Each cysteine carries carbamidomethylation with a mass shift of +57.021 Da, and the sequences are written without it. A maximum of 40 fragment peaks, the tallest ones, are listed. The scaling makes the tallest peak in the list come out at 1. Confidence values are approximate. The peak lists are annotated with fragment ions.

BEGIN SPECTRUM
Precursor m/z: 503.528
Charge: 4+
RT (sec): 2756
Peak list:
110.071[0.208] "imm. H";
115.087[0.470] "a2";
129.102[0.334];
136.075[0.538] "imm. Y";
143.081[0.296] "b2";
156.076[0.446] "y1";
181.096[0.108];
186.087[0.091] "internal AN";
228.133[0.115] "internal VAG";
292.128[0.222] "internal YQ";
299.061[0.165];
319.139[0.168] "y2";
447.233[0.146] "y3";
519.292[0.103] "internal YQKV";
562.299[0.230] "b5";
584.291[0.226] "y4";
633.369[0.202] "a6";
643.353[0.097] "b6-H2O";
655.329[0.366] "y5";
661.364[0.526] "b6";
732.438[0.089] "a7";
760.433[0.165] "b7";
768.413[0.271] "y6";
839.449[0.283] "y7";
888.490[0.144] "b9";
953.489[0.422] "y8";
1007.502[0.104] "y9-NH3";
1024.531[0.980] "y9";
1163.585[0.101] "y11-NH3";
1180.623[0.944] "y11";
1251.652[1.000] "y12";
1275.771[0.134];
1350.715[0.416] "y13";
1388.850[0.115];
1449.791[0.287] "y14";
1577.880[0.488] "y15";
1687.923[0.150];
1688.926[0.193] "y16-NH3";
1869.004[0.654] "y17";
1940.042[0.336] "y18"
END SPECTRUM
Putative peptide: AAYQKVVAGVANALAHKYH
Assignment confidence: secure
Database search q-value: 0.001; Measured neutral mass: 2010.083 Da; Residues whose order the peaks leave open: Y3-Q4

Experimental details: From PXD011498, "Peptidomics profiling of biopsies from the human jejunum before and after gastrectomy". The sample was taken from Homo sapiens. The study asks whether the peptide hormone content of the human jejunum changes after total gastrectomy, which could explain the raised plasma GLP-1 and PYY seen after surgery. Jejunal biopsies taken at surgery were compared with endoscopic biopsies from the same site after surgery, using intact-peptide LC-MS/MS. Conditions of this sample: material: jejunum biopsy tissue; extract: peptides, guanidine HCl homogenate, acetonitrile precipitation, HLB solid phase extraction, reduced and alkylated. Digestion: none; peptides measured without protease treatment. Acquisition was done on Q Exactive.